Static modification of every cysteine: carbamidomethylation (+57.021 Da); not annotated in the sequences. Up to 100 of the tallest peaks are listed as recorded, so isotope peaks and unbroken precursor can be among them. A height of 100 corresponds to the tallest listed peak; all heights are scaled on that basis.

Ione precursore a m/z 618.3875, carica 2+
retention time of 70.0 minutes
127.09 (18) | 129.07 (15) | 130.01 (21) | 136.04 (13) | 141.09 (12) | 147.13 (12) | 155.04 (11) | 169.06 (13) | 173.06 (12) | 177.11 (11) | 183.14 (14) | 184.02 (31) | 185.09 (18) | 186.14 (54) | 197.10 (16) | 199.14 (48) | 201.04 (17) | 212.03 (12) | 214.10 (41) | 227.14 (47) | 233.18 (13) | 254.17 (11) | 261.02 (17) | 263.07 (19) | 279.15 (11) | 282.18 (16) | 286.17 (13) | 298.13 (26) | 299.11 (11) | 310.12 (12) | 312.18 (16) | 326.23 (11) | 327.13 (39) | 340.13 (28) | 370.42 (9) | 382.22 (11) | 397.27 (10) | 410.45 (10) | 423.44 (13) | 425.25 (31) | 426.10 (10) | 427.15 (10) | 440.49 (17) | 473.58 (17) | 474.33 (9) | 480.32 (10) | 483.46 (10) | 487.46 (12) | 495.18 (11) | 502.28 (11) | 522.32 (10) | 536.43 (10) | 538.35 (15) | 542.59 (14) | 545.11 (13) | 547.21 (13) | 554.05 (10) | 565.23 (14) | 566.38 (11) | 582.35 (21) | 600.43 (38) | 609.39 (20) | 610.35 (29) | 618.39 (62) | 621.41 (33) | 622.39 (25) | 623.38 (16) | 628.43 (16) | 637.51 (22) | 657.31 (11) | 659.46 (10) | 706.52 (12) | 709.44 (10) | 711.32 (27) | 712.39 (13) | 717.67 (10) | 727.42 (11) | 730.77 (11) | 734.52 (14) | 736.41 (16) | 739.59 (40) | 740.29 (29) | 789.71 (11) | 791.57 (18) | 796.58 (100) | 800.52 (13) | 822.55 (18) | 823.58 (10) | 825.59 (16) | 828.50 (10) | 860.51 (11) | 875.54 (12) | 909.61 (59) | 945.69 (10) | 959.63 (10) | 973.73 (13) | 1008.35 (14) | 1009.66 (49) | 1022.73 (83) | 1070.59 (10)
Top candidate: NVLISVLQAIR(+10)
Probability: 0.99
Other contenders: nothing close
Modified residues: a heavy SILAC label on R11 | Elemental formula: C49[13C]6H100N12[15N]4O15 | Precursor error: -2.6 ppm | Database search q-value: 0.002 | Protein's organism: Homo sapiens | Observed mass: 1234.760 Da
Marked peaks: 186.14 = a2 | 197.10 = b2-NH3 | 214.10 = b2 | 298.13 = y2 | 310.12 = b3-NH3 | 327.13 = b3 | 440.49 = b4 | 480.32 = y4-NH3 | 610.35 = y5 | 709.44 = y6 | 739.59 = b7 | 796.58 = y7 | 909.61 = y8 | 1022.73 = y9

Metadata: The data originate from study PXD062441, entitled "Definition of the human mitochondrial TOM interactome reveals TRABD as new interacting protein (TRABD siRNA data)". Sample organism: Homo sapiens. Sample details: strain: HEK293 Flp-In T-REx; material: whole cell lysate; medium: SILAC DMEM high glucose with 10% dialyzed FBS; time: 72 h after siRNA transfection; silac mix: TRABD siRNA versus non-targeting siRNA. The protein sample was treated with trypsin for digestion. The instrument was Orbitrap Ascend, and the fragmentation method was HCD. Expect fragment mass errors of up to 0.5 m/z.